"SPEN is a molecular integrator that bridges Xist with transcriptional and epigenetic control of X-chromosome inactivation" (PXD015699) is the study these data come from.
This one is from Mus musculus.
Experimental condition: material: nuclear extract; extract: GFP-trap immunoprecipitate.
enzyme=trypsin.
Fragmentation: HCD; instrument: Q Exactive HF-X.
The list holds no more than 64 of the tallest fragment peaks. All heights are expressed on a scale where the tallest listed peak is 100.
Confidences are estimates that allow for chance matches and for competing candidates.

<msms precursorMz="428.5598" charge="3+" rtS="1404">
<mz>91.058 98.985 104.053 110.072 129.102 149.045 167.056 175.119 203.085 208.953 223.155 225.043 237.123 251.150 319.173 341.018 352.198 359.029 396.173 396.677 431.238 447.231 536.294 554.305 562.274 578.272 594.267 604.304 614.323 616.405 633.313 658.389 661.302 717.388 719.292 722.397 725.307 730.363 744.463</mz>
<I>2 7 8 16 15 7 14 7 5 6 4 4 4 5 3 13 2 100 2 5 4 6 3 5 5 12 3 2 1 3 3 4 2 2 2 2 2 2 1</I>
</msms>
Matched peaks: 175.119 = y1 +R; 431.238 = y4 +NAA; 562.274 = y5 +M; 633.313 = y6 +A; 730.363 = y7 +P; 554.305 = b6; 722.397 = b8 +PA; 536.294 = b6-H2O; 104.053 = imm M
Potential peptides: {"ARPAASPAMNAAR": "90%"}
Elemental formula: C52H90N20O16S
Error: +0.9 ppm
Explained intensity: 13%
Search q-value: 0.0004
From protein: Phosphoribosyl pyrophosphate synthetase-associated protein 1 (Prpsap1, B1AT82)
Protein positions: 22-34
Neutral mass: 1282.658 Da
Likely also present: MM[Oxidation]MQSGR/2 at m/z 428.68, with 319.173 = y3; 447.231 = y4; 578.272 = y5; 725.307 = y6